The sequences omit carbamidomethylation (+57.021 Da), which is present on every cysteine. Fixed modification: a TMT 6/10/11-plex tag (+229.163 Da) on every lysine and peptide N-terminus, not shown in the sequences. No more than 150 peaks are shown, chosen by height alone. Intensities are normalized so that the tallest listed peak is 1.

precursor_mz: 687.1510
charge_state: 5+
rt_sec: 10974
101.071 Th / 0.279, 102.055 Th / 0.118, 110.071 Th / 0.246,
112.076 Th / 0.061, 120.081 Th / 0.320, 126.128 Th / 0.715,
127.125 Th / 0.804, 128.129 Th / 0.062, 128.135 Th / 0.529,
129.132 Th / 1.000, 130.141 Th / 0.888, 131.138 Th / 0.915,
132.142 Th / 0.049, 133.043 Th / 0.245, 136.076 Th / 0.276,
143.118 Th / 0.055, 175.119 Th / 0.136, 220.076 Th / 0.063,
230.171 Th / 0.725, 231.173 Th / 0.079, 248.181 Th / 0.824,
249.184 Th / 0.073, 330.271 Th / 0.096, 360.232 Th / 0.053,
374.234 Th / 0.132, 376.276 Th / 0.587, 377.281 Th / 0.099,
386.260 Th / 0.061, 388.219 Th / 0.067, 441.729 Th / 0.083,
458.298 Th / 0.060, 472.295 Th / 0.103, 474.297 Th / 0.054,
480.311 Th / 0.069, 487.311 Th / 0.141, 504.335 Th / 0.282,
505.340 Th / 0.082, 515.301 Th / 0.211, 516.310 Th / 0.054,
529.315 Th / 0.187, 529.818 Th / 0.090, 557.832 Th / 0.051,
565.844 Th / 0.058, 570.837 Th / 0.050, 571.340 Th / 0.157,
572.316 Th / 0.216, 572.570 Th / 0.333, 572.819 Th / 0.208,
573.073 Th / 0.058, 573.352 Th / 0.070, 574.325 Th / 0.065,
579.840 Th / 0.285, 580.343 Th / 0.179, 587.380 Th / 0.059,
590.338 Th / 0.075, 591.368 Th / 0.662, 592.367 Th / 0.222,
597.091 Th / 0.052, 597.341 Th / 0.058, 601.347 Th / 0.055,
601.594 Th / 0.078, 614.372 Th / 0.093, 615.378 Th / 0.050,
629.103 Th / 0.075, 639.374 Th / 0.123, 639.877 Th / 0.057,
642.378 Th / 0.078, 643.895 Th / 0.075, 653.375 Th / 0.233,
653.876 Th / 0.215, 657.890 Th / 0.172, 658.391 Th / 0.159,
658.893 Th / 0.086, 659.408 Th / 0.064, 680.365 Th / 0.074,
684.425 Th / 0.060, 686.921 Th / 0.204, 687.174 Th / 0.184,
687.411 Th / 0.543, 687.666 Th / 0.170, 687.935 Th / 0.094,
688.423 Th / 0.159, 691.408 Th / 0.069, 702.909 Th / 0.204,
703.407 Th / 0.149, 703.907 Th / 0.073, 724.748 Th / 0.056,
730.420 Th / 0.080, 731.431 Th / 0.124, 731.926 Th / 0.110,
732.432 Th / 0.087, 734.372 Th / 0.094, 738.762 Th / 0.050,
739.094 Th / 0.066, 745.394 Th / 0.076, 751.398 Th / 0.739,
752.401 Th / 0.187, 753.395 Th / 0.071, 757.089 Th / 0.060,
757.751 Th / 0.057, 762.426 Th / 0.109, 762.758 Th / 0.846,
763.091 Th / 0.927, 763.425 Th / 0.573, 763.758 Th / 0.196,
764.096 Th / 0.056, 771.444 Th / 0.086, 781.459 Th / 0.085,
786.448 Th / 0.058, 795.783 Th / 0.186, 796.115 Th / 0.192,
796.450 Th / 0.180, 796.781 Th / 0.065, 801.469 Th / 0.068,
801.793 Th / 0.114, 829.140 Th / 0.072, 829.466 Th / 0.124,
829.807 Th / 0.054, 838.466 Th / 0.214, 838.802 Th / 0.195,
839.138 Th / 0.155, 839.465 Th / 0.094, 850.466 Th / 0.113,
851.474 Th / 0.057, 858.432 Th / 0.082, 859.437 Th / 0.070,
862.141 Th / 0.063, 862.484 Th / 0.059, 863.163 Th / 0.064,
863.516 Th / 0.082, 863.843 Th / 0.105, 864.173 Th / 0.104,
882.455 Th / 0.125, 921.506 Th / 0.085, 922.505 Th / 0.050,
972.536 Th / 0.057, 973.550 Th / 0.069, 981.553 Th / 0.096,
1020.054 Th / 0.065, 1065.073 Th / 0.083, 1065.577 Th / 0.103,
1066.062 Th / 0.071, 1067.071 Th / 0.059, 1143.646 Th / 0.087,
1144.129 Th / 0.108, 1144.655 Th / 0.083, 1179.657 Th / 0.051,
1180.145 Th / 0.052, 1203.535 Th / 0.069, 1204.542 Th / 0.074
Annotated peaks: 102.055: Imm-E; 110.071: Imm-H; 120.081: Imm-F; 126.128: reporter; 127.125: reporter; 128.129: reporter; 128.135: reporter; 129.132: reporter; 130.141: reporter; 131.138: reporter; 132.142: reporter 13C; 136.076: Imm-Y; 175.119: y1+; 230.171: cleaved tag; 231.173: cleaved tag 13C; 487.311: a3+; 515.301: b3+; 516.310: b3+ 13C; 614.372: b4+; 615.378: b4+ 13C; 657.890: b8++; 658.391: b8++ 13C; 658.893: b8++ 13C2; 731.431: b9++; 731.926: b9++ 13C; 732.432: b9++ 13C2; 858.432: b6+; 859.437: b6+ 13C; 1203.535: y10+; 1204.542: y10+ 13C
Call: GLDVEDVKFVINYDYPNSSEDYVHR
P(correct): 90%
Mods: only the fixed ones
Intensity explained: 32%
From protein: Probable ATP-dependent RNA helicase DDX17 (Ddx17, Q501J6)
Protein's organism: Mus musculus
Residues whose order the peaks leave open: G1-D3, E5-D6, V7-K8, V10-Y15, P16-H24

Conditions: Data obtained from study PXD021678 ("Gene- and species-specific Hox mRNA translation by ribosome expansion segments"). The sample was taken from Mus musculus. Sample details: strain: C3H/10T1/2; material: cell lysate; extract: 4xS1m aptamer RNA pulldown, RNase A eluate. The proteins had been digested by trypsin. These are HCD spectra acquired on LTQ Orbitrap Elite.